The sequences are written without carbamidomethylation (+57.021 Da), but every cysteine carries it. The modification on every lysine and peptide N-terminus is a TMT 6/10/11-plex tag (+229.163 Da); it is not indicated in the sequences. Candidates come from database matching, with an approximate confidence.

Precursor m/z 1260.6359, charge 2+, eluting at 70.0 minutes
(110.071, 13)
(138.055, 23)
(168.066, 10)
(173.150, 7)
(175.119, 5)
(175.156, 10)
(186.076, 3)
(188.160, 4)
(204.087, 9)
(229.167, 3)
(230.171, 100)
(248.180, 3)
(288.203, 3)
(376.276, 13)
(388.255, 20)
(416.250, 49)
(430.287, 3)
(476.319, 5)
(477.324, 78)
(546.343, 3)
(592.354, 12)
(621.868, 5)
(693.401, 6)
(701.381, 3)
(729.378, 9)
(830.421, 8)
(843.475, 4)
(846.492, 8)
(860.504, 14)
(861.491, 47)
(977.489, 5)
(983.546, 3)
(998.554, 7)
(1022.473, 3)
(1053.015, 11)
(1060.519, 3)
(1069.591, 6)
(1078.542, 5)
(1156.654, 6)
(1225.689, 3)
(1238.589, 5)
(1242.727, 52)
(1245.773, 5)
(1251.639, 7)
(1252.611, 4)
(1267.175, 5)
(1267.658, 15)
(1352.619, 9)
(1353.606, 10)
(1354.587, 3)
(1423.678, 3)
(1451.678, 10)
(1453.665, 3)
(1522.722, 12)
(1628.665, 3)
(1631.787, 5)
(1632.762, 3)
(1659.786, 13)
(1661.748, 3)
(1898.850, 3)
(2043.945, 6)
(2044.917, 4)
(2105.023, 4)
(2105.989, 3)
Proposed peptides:
- WPSETFTCNVAHPATN[+0.9840]TK - secure
Modifications: deamidation on N16
Chemical formula: C106[13C]8H172N26[15N]2O34S
Calculated monoisotopic mass: 2519.2521 Da
Precursor error: +2.1 ppm
Bond coverage: 13 of 17
Peak annotations:
(110.071, 13) [immonium H]
(138.055, 23) [unknown]
(168.066, 10) [unknown]
(173.150, 7) [unknown]
(175.119, 5) [unknown]
(175.156, 10) [unknown]
(186.076, 3) [unknown]
(188.160, 4) [unknown]
(204.087, 9) [unknown]
(229.167, 3) [unknown]
(230.171, 100) [whole tag]
(248.180, 3) [unknown]
(288.203, 3) [unknown]
(376.276, 13) [y1]
(388.255, 20) [a1]
(416.250, 49) [b1]
(430.287, 3) [unknown]
(476.319, 5) [unknown]
(477.324, 78) [y2]
(546.343, 3) [unknown]
(592.354, 12) [y3]
(621.868, 5) [unknown]
(693.401, 6) [y4]
(701.381, 3) [a4]
(729.378, 9) [b4]
(830.421, 8) [b5]
(843.475, 4) [y6-H2O]
(846.492, 8) [unknown]
(860.504, 14) [unknown]
(861.491, 47) [y6]
(977.489, 5) [b6]
(983.546, 3) [unknown]
(998.554, 7) [y7]
(1022.473, 3) [b16 2+]
(1053.015, 11) [y17 2+]
(1060.519, 3) [b7-H2O]
(1069.591, 6) [y8]
(1078.542, 5) [b7]
(1156.654, 6) [unknown]
(1225.689, 3) [unknown]
(1238.589, 5) [unknown]
(1242.727, 52) [unknown]
(1245.773, 5) [unknown]
(1251.639, 7) [prec-H2O 2+]
(1252.611, 4) [unknown]
(1267.175, 5) [unknown]
(1267.658, 15) [unknown]
(1352.619, 9) [b9]
(1353.606, 10) [unknown]
(1354.587, 3) [unknown]
(1423.678, 3) [unknown]
(1451.678, 10) [b10]
(1453.665, 3) [unknown]
(1522.722, 12) [b11]
(1628.665, 3) [unknown]
(1631.787, 5) [a12]
(1632.762, 3) [unknown]
(1659.786, 13) [b12]
(1661.748, 3) [unknown]
(1898.850, 3) [unknown]
(2043.945, 6) [b16]
(2044.917, 4) [unknown]
(2105.023, 4) [y17]
(2105.989, 3) [unknown]

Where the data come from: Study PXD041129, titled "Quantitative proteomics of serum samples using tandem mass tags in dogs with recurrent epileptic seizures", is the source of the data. Taxon: Canis lupus. Experimental condition: material: serum. Peptides were produced with trypsin as the protease. For these measurements the instrument was Q Exactive.